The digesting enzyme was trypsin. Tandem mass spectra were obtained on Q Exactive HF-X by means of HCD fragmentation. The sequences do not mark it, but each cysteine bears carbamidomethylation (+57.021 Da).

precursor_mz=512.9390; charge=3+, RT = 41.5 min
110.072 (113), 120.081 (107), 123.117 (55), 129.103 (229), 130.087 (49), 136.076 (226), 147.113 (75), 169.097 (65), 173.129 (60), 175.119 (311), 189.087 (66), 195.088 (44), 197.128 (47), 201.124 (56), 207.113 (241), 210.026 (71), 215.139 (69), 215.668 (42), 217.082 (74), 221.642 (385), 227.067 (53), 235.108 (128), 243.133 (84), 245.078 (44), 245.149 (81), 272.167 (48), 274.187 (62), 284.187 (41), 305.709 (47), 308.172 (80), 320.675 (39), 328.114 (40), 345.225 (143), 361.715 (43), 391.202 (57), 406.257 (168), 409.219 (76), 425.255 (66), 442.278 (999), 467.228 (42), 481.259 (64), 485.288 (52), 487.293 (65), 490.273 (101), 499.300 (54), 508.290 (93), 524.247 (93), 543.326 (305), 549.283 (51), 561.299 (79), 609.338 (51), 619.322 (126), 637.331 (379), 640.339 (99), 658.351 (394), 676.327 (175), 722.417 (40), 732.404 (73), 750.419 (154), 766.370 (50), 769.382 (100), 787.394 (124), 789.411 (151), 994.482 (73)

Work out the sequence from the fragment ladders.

Neutral mass 1535.795 Da (precursor m/z 512.9390, 3+).

Take water plus a proton (19.018) as the start and read the y series from the C-terminus:
y1 175.119: +156.101 = R
y2 274.187: +99.068 = V
y3 345.225: +71.038 = A
y4 442.278: +97.053 = P
y5 543.326: +101.048 = T
y6 658.351: +115.025 = D
y7 787.394: +129.043 = E
The whole peptide (MH+) lies 749.41 above the last y ion, matching residues left unassigned

Start at 1.007 (a proton) and follow the b series from the N-terminus:
b? 308.172: +307.165 = residues left unassigned
b? 409.219: +101.047 = T
b? 508.290: +99.071 = V
b? 637.331: +129.041 = E
b? 750.419: +113.088 = L/I
b? 994.482: +244.063 = possibly D + E

Sequence with mass gaps: <gap 307.165>TVELEDTPAVR. Mass does not tell L from I, so L stands for either.

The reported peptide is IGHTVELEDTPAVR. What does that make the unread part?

307.165 Da is IGH, whose residues add up to 307.164.
Its calculated mass is 1535.794 Da, and the precursor gives 1535.795.

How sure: very strong, 99%
Fragment ions: 442.28 = y_4+, 658.35 = y_6+, 221.64 = y_4++, 637.33 = b_6+, 175.12 = y_1+, 543.33 = y_5+, 750.42 = b_7+, 345.23 = y_3+, 619.32 = b_6-H2O+, 787.39 = y_7+, 110.07 = H immonium, 490.27 = b_5-H2O+, 769.38 = y_7-H2O+, 640.34 = y_6-H2O+, 508.29 = b_5+, 243.13 = int(EL), 308.17 = b_3+, 409.22 = b_4+, 217.08 = int(DT), 994.48 = b_9+, 732.40 = b_7-H2O+, 215.14 = int(EL-CO), 425.26 = y_4-NH3+, 189.09 = int(DT-CO), 169.10 = int(PA), 274.19 = y_2+, 173.13 = int(TV-CO), 201.12 = int(TV), 227.07 = int(ED-H2O), 609.34 = a_6+, 272.17 = y_5++, 195.09 = int(GH), 245.08 = int(ED), 467.23 = int(HTVE), 722.42 = a_7+, 320.68 = y_6-H2O++